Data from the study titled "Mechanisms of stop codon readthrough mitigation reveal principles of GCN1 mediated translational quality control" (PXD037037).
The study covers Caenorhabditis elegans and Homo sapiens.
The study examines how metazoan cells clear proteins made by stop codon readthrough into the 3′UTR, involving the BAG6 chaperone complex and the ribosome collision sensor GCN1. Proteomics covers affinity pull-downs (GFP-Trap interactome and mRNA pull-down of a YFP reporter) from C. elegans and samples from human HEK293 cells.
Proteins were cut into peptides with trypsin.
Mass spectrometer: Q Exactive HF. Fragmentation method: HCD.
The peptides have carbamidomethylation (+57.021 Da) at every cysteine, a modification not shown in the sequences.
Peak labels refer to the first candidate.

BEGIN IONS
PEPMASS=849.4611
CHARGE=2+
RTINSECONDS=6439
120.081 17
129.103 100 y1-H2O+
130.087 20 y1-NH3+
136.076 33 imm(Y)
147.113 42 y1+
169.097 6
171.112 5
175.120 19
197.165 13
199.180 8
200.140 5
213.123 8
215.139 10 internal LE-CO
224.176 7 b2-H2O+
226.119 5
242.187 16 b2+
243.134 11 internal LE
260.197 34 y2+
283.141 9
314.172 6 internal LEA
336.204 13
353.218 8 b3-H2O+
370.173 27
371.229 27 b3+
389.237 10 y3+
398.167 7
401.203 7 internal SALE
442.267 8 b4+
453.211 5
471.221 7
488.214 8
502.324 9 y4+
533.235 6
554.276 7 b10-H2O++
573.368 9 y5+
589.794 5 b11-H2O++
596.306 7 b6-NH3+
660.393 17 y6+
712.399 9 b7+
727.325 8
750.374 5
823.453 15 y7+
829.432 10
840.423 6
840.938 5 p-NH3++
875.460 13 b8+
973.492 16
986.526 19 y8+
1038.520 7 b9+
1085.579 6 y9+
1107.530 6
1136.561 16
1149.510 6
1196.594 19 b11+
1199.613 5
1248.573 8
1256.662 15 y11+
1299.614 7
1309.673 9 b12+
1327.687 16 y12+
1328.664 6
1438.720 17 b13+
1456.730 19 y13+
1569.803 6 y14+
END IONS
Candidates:
  KLEAGNVYYSALEIK (99%)
Precursor mass error: +2.4 ppm
Explained intensity: 68%
Species: Caenorhabditis elegans
Measured neutral mass: 1696.908 Da